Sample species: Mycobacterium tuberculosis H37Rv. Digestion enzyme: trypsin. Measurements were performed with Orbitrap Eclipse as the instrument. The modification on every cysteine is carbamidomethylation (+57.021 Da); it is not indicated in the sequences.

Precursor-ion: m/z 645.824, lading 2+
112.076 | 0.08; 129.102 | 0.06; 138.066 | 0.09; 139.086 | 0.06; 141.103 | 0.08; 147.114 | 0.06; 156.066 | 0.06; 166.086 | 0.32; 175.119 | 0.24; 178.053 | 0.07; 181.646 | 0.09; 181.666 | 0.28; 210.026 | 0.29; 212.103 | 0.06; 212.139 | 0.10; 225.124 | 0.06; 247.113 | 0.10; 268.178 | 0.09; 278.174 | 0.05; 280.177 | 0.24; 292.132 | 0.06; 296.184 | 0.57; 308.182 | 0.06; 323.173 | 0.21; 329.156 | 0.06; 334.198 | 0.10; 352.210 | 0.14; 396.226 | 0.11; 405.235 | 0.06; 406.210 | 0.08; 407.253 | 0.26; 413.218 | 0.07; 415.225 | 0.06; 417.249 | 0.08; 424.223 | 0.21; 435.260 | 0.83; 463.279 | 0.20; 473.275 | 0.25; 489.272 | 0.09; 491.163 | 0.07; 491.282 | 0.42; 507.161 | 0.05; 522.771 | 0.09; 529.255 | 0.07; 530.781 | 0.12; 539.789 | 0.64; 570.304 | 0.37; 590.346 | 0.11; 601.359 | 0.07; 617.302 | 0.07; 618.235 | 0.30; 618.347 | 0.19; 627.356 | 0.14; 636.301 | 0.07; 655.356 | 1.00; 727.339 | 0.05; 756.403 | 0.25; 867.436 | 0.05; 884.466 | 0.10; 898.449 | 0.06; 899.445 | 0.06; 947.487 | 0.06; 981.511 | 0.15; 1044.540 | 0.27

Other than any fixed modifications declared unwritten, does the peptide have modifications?
Affirmative: cyclisation to pyroglutamate on the N-terminus.

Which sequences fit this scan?
1. [Gln->pyro-Glu]-QTPPQTPGGTAPR - secure

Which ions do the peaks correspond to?
y1 175.12, internal PGG 212.10, b3-H2O 292.13, internal PPQ 323.17, internal TPPQ 424.22, y11-H2O 2+ 530.78, y11 2+ 539.79, b6 636.30, y7 655.36, y8 756.40, y9-NH3 867.44, y9 884.47, y10 981.51

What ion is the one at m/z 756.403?
m/z 756.403 is labelled y8, which refers to the last 8 residues (TPGGTAPR), charge 1+.